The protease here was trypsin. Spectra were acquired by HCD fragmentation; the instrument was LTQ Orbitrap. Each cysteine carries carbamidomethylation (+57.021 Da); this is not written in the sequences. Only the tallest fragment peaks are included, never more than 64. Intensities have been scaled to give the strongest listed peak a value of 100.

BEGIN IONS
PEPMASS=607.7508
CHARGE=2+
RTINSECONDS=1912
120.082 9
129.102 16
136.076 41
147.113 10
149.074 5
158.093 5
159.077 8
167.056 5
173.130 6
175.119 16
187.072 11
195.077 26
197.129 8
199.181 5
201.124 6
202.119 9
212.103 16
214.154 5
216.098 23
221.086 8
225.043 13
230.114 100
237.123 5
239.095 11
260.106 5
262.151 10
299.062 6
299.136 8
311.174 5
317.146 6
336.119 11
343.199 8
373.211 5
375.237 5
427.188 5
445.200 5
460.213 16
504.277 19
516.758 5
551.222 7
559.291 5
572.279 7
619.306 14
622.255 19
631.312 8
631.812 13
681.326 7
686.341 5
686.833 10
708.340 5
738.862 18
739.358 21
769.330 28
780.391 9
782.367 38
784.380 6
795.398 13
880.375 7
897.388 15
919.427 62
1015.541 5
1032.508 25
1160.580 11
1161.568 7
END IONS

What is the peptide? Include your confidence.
{"DAMQFACESR": "99%"}

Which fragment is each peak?
mz,ion
120.082,immonium F
158.093,y_1-NH3
159.077,a_2
175.119,y_1
187.072,b_2
262.151,y_2
551.222,y_4
622.255,y_5
769.330,y_6
897.388,y_7